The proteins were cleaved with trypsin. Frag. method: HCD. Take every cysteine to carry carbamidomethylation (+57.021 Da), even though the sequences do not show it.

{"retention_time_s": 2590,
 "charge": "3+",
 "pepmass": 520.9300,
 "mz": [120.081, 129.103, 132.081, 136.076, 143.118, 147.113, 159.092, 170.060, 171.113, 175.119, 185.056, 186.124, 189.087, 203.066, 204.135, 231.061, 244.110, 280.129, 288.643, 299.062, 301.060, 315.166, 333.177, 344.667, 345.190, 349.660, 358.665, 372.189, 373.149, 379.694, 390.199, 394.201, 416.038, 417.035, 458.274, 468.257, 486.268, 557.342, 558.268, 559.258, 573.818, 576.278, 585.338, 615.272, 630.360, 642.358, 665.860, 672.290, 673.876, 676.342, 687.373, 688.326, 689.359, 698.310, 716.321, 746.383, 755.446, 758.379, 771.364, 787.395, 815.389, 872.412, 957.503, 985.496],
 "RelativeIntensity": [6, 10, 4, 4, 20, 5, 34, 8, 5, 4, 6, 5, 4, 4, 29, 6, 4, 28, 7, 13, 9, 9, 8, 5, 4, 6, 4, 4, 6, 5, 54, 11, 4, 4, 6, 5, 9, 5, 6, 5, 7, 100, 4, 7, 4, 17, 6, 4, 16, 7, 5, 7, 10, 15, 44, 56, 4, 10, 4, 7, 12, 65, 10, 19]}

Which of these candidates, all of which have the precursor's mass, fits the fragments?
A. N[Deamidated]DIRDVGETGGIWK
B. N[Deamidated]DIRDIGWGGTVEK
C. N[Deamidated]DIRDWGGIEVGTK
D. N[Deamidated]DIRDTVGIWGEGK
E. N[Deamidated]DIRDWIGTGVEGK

Answer: D
Tally of matched b and y ions: 5 for A, 4 for B, 4 for C, 16 for D and 6 for E.

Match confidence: 99%
Annotation:
m/z 129.103: y1-H2O
m/z 143.118: int(GI-CO)
m/z 147.113: y1
m/z 159.092: W immonium
m/z 171.113: int(GI)
m/z 186.124: y2-H2O
m/z 203.066: a2
m/z 204.135: y2
m/z 231.061: b2
m/z 244.110: int(WG)
m/z 280.129: y5-NH3^2
m/z 288.643: y5^2
m/z 315.166: y3-H2O
m/z 333.177: y3
m/z 349.660: b6-H2O^2
m/z 358.665: b6^2
m/z 372.189: y4-H2O
m/z 373.149: int(WGE)
m/z 390.199: y4
m/z 486.268: int(IRDT)
m/z 558.268: y5-H2O
m/z 576.278: y5
m/z 615.272: b5
m/z 665.860: y12^2
m/z 688.326: a6
m/z 689.359: y6
m/z 698.310: b6-H2O
m/z 716.321: b6
m/z 746.383: y7
m/z 787.395: a7
m/z 815.389: b7
m/z 872.412: b8
m/z 957.503: a9
m/z 985.496: b9